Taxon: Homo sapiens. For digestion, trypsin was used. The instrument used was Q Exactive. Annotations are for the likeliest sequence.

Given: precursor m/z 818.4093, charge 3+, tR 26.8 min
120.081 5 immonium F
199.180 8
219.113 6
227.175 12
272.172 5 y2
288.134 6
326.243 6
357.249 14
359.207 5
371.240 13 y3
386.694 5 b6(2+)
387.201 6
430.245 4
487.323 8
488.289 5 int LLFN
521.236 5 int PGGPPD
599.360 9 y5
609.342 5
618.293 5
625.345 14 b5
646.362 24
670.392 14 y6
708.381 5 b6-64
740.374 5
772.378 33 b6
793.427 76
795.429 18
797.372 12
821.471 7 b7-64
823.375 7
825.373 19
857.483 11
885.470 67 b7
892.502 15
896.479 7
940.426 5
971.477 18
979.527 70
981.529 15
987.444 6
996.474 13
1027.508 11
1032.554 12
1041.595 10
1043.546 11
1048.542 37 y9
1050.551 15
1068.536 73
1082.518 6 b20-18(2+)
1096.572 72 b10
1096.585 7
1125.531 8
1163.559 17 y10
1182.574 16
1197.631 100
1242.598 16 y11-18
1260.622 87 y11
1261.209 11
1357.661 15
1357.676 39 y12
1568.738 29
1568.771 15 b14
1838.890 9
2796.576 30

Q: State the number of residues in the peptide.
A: It contains 22 residues.

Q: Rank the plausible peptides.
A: HLLFNM[+15.9949]LPGGPPDYNTALDVPR (prob. 90%)

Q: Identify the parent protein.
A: Exostosin-2 (EXT2, Q93063), residues 186 to 207.